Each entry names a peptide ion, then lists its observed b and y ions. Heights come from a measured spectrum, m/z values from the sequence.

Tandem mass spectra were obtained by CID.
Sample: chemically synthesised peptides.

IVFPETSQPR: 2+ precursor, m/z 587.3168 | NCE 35
175.119 1 y(1)
213.160 126 b(2)
272.172 47 y(2)
359.180 9 y(6)²⁺
360.228 170 b(3)
400.230 19 y(3)
407.706 182 y(7)²⁺
457.281 6 b(4)
481.241 999 y(8)²⁺
487.262 42 y(4)
530.775 11 y(9)²⁺
687.371 14 b(6)
717.353 19 y(6)
774.403 12 b(7)
814.405 675 y(7)
902.462 52 b(8)
961.474 275 y(8)
999.515 2 b(9)
1060.542 6 y(9)

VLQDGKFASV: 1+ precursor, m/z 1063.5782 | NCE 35
341.218 37 b(3)
423.224 8 y(4)
456.245 99 b(4)
513.267 82 b(5)
551.319 57 y(5)
608.340 254 y(6)
641.362 317 b(6)
723.367 148 y(7)
788.430 741 b(7)
851.426 74 y(8)
859.467 999 b(8)
946.499 583 b(9)
964.510 103 y(9)

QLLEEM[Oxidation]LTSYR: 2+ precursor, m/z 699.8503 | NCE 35
242.150 95 b(2)
320.177 9 y(5)²⁺
338.182 432 y(2)
355.234 131 b(3)
393.694 5 y(6)²⁺
425.214 999 y(3)
458.216 18 y(7)²⁺
484.277 71 b(4)
522.737 95 y(8)²⁺
526.262 776 y(4)
579.279 334 y(9)²⁺
613.319 44 b(5)
635.821 36 y(10)²⁺
639.346 334 y(5)
760.355 44 b(6)
786.381 369 y(6)
873.439 117 b(7)
915.424 705 y(7)
974.486 155 b(8)
1044.467 504 y(8)
1061.518 44 b(9)
1157.551 461 y(9)
1224.582 28 b(10)
1270.635 9 y(10)

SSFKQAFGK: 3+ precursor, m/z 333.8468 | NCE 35
147.113 133 y(1)
175.071 184 b(2)
176.105 21 y(3)²⁺
204.134 40 y(2)
211.624 24 y(4)²⁺
225.621 8 b(4)²⁺
275.653 22 y(5)²⁺
289.650 51 b(5)²⁺
322.140 246 b(3)
325.169 92 b(6)²⁺
339.700 20 y(6)²⁺
351.203 116 y(3)
398.703 14 b(7)²⁺
413.235 999 y(7)²⁺
422.240 119 y(4)
450.235 53 b(4)
456.751 178 y(8)²⁺
550.298 15 y(5)
578.293 12 b(5)
649.330 15 b(6)
678.393 2 y(6)

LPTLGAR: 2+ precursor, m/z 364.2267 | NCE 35
175.119 7 y(1)
208.634 20 y(4)²⁺
211.144 170 b(2)
246.156 8 y(2)
259.158 49 y(5)²⁺
303.178 187 y(3)
307.685 999 y(6)²⁺
312.192 41 b(3)
416.262 92 y(4)
425.276 33 b(4)
482.297 4 b(5)
517.309 374 y(5)
553.334 5 b(6)
614.362 126 y(6)

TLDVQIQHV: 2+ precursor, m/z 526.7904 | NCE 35
215.139 253 b(2)
255.145 95 y(2)
330.166 195 b(3)
362.211 2 y(6)²⁺
383.204 99 y(3)
419.725 29 y(7)²⁺
429.234 125 b(4)
468.251 134 b(8)²⁺
476.267 67 y(8)²⁺
496.288 223 y(4)
557.293 73 b(5)
624.346 288 y(5)
670.377 100 b(6)
723.415 175 y(6)
798.436 67 b(7)
838.442 999 y(7)
935.495 11 b(8)
951.526 3 y(8)

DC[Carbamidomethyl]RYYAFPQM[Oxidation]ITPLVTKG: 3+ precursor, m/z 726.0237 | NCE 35
204.134 1 y(2)
259.171 2 y(5)²⁺
276.065 5 b(2)
298.118 5 b(4)²⁺
305.182 64 y(3)
307.697 6 y(6)²⁺
358.221 7 y(7)²⁺
404.250 34 y(4)
415.169 9 b(6)²⁺
432.166 11 b(3)
488.281 70 y(9)²⁺
488.703 70 b(7)²⁺
517.334 13 y(5)
537.229 40 b(8)²⁺
552.310 25 y(10)²⁺
595.229 32 b(4)
600.836 999 y(11)²⁺
601.258 841 b(9)²⁺
614.387 158 y(6)
674.371 376 y(12)²⁺
674.776 376 b(10)²⁺
709.889 65 y(13)²⁺
715.435 156 y(7)
731.318 20 b(11)²⁺
758.293 46 b(5)
781.842 243 b(12)²⁺
791.421 22 y(14)²⁺
828.519 112 y(8)
829.330 174 b(6)
830.368 85 b(13)²⁺
872.953 7 y(15)²⁺
886.910 141 b(14)²⁺
936.445 316 b(15)²⁺
951.003 16 y(16)²⁺
975.554 112 y(9)
976.398 791 b(7)
986.968 182 b(16)²⁺
1073.451 6 b(8)
1103.613 18 y(10)
1200.666 64 y(11)
1201.510 48 b(9)
1347.734 4 y(12)
1348.545 3 b(10)
1418.771 1 y(13)
1461.629 3 b(11)
1562.677 9 b(12)

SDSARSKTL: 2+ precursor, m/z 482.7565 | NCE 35
203.066 80 b(2)
233.150 240 y(2)
259.122 1 b(5)²⁺
290.098 21 b(3)
302.638 3 b(6)²⁺
302.692 3 y(5)²⁺
338.211 7 y(6)²⁺
361.135 17 b(4)
361.245 17 y(3)
366.685 42 b(7)²⁺
381.727 999 y(7)²⁺
417.209 992 b(8)²⁺
439.241 54 y(8)²⁺
448.277 37 y(4)
517.237 64 b(5)
604.269 66 b(6)
604.378 66 y(5)
675.415 58 y(6)
732.363 873 b(7)
762.447 135 y(7)
833.411 17 b(8)
877.474 5 y(8)

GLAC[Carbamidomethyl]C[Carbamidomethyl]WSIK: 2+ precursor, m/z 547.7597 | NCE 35
171.113 23 b(2)
242.150 72 b(3)
260.197 505 y(2)
267.158 5 y(4)²⁺
347.173 31 y(5)²⁺
347.229 31 y(3)
402.181 23 b(4)
427.188 8 y(6)²⁺
519.249 162 y(8)²⁺
533.308 192 y(4)
562.211 14 b(5)
693.339 23 y(5)
748.291 15 b(6)
835.323 999 b(7)
853.370 27 y(6)
924.407 4 y(7)
948.407 254 b(8)

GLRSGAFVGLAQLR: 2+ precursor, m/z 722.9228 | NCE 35
288.203 45 y(2)
327.214 216 b(3)
345.190 28 b(7)²⁺
378.740 4 y(7)²⁺
414.246 67 b(4)
416.262 78 y(3)
423.235 19 b(9)²⁺
452.274 29 y(8)²⁺
471.267 51 b(5)
479.777 33 b(10)²⁺
487.299 191 y(4)
515.296 47 b(11)²⁺
516.303 5 y(10)²⁺
542.305 85 b(6)
579.325 33 b(12)²⁺
600.383 110 y(5)
635.867 42 b(13)²⁺
637.870 143 y(12)²⁺
657.404 805 y(6)
689.373 185 b(7)
694.412 110 y(13)²⁺
756.473 450 y(7)
788.441 278 b(8)
845.463 275 b(9)
903.541 566 y(8)
958.547 336 b(10)
974.578 190 y(9)
1029.584 372 b(11)
1031.600 519 y(10)
1118.632 999 y(11)
1157.643 334 b(12)
1270.727 343 b(13)
1274.733 2 y(12)